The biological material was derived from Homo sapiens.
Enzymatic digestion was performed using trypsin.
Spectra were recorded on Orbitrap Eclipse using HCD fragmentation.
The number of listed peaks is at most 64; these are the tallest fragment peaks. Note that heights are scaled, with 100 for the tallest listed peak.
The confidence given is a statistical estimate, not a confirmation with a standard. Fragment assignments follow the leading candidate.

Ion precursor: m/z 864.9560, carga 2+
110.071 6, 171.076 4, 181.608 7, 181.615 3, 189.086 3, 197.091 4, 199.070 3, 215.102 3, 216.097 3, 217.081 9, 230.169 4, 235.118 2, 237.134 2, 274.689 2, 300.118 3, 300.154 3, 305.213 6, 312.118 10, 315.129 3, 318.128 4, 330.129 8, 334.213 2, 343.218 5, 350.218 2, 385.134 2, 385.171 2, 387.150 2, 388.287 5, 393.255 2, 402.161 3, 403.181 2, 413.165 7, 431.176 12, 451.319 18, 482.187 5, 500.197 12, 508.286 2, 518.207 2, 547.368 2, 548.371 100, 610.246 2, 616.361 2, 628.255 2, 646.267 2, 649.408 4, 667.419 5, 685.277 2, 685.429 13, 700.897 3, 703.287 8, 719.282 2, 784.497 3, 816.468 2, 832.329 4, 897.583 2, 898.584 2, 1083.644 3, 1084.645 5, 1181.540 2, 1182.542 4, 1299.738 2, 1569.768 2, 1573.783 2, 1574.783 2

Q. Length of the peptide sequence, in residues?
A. 13 residues.

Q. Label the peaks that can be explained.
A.
m/z 110.071: immonium H
m/z 171.076: TS-H2O internal
m/z 189.086: TS internal
m/z 197.091: b(2)-H2O+
m/z 199.070: TD-H2O internal
m/z 215.102: b(2)+
m/z 216.097: SQ internal
m/z 217.081: TD internal
m/z 235.118: HP internal
m/z 237.134: VH internal
m/z 300.118: TDT-H2O internal
m/z 300.154: GEL internal
m/z 305.213: tag ion
m/z 312.118: b(3)-H2O+
m/z 315.129: QGE internal
m/z 318.128: TDT internal
m/z 330.129: b(3)+
m/z 350.218: LVH internal
m/z 402.161: SQGE internal
m/z 403.181: a(4)+
m/z 413.165: b(4)-H2O+
m/z 431.176: b(4)+
m/z 451.319: y(1)+
m/z 500.197: b(5)-H2O+
m/z 518.207: b(5)+
m/z 548.371: y(2)+
m/z 628.255: b(6)-H2O+
m/z 646.267: b(6)+
m/z 667.419: y(3)-H2O+
m/z 685.277: b(7)-H2O+
m/z 685.429: y(3)+
m/z 703.287: b(7)+
m/z 784.497: y(4)+
m/z 832.329: b(8)+
m/z 897.583: y(5)+
m/z 898.584: y(5)+ 13C
m/z 1083.644: y(7)+
m/z 1181.540: b(11)+

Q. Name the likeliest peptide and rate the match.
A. (ac)-ATDTSQGELVHPK(tmtpro) (high, 99%)

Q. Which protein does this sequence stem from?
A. Heterochromatin protein 1-binding protein 3 (HP1BP3, Q5SSJ5), residues 2 to 14.